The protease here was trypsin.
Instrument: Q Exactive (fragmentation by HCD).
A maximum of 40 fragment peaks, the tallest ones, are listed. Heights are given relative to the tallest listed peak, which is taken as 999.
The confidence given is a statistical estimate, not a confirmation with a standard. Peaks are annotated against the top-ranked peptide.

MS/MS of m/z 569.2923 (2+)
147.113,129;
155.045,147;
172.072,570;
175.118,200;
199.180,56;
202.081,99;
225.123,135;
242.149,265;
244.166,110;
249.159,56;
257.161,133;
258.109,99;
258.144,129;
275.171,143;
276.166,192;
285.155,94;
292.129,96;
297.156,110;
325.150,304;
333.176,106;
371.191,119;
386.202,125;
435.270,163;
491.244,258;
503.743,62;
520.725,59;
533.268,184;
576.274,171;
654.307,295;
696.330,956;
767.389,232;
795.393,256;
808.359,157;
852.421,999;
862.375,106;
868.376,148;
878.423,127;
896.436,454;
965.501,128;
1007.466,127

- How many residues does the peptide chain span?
  Length: 9 residues.

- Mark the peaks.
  [(147.113, "y1"), (275.171, "y2"), (491.244, "y4"), (654.307, "y5"), (767.389, "y6"), (896.436, "y7"), (242.149, "b2"), (371.191, "b3"), (257.161, "y2-H2O"), (258.144, "y2-NH3"), (386.202, "y3-H2O"), (878.423, "y7-H2O"), (1007.466, "y8-NH3"), (503.743, "y8-H2O(2+)"), (225.123, "b2-NH3")]

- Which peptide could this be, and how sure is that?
  LQELYSEQK (99%)

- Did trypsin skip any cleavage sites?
  No site was missed.